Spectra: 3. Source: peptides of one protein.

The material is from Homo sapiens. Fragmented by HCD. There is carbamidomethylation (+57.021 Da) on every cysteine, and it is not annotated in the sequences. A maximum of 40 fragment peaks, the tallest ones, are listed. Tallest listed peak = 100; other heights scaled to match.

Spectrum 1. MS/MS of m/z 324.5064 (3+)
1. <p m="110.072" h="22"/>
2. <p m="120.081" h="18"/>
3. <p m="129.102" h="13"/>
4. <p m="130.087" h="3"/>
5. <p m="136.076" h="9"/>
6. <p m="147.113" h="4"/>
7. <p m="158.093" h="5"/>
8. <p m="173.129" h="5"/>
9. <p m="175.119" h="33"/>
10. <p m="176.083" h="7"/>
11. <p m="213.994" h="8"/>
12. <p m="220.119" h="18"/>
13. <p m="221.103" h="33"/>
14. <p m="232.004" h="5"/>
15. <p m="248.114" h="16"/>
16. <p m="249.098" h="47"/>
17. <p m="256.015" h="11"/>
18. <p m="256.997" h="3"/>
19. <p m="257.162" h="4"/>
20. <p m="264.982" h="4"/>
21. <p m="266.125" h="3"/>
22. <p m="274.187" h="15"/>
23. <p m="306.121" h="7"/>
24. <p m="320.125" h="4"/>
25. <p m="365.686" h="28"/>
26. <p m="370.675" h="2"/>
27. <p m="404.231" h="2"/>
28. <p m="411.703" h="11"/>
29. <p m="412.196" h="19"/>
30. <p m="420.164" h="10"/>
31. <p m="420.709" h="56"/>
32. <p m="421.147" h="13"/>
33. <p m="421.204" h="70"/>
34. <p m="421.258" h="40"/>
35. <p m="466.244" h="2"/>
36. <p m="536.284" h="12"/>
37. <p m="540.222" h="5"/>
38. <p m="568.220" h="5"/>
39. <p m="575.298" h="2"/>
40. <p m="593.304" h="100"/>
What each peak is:
175.119  y1
274.187  y2
421.258  y3
536.284  y4
593.304  y5
365.686  y6(2+)
158.093  y1-NH3
257.162  y2-NH3
404.231  y3-NH3
575.298  y5-H2O
420.709  y7-H2O(2+)
421.204  y7-NH3(2+)
266.125  QH internal
320.125  GDF internal
110.072  imm(H)
120.081  imm(F)
Top hit: IQHGDFVR
Confidence: 0.99

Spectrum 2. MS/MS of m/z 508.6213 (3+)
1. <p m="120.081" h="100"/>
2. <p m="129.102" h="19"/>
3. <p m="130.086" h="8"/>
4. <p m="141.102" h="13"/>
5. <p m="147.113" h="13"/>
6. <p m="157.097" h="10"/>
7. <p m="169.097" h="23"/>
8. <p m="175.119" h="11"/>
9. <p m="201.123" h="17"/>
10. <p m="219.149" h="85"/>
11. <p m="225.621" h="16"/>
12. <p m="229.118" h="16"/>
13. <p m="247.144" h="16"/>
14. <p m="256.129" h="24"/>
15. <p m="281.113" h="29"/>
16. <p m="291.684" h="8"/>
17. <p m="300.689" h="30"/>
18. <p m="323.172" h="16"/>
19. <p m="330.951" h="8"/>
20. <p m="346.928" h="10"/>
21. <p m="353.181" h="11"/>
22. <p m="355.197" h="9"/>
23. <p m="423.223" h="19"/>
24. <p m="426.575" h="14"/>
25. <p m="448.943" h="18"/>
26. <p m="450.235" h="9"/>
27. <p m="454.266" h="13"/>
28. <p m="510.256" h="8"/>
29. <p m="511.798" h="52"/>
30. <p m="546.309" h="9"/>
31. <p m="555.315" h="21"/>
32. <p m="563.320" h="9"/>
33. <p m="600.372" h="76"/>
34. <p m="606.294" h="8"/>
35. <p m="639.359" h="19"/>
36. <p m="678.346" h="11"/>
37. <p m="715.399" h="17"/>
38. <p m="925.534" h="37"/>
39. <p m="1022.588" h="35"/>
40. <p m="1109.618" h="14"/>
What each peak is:
147.113  y1
600.372  y5
300.689  y5(2+)
715.399  y6
925.534  y8
1022.588  y9
511.798  y9(2+)
1109.618  y10
555.315  y10(2+)
639.359  y12(2+)
426.575  y12(3+)
247.144  b2
129.102  y1-H2O
130.086  y1-NH3
291.684  y5-H2O(2+)
454.266  y8-H2O(2+)
546.309  y10-H2O(2+)
219.149  a2
141.102  PA-CO internal
169.097  PA internal
201.123  LD-CO internal
229.118  LD internal
256.129  PAS internal
353.181  PASP internal
355.197  PEK internal
423.223  PPLD internal
450.235  PASPP internal
563.320  PASPPL internal
120.081  imm(F)
Top hit: FVPASPPLDPEKVK
Confidence: 0.99

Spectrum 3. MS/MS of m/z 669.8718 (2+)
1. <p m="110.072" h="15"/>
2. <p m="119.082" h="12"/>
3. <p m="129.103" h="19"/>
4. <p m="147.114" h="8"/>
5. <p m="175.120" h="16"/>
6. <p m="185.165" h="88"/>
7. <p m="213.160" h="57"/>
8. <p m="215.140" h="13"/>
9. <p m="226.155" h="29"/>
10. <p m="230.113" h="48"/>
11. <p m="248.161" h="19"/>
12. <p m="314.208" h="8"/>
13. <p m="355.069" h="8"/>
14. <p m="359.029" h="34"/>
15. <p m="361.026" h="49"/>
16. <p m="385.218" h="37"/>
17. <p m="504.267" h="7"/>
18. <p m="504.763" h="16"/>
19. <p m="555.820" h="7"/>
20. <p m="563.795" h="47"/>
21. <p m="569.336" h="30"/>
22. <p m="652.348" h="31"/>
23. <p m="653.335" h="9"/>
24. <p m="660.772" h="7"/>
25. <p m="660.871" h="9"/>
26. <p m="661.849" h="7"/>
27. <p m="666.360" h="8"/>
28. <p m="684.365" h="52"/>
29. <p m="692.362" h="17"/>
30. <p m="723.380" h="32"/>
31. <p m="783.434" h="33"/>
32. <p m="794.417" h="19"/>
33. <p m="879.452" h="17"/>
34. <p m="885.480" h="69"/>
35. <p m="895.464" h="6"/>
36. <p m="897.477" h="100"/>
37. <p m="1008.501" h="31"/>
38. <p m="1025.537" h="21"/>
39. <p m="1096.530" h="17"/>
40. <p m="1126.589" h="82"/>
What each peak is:
147.114  y1
248.161  y2
385.218  y3
569.336  y5
684.365  y6
783.434  y7
897.477  y8
1025.537  y9
1126.589  y10
563.795  y10(2+)
213.160  b2
314.208  b3
129.103  y1-H2O
666.360  y6-H2O
1008.501  y9-NH3
504.267  y9-H2O(2+)
504.763  y9-NH3(2+)
185.165  a2
660.871  p-H2O(2+)
230.113  TQ internal
110.072  imm(H)
Top hit: LVTQNVDALHTK
Confidence: 0.99

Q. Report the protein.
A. NAD-dependent protein lipoamidase sirtuin-4, mitochondrial (SIRT4, Q9Y6E7).

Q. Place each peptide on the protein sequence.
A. FVPASPPLDPEKVK (32-45), IQHGDFVR (90-97), LVTQNVDALHTK (140-151).

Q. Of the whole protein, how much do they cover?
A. 11% of the sequence (34 out of 314 residues).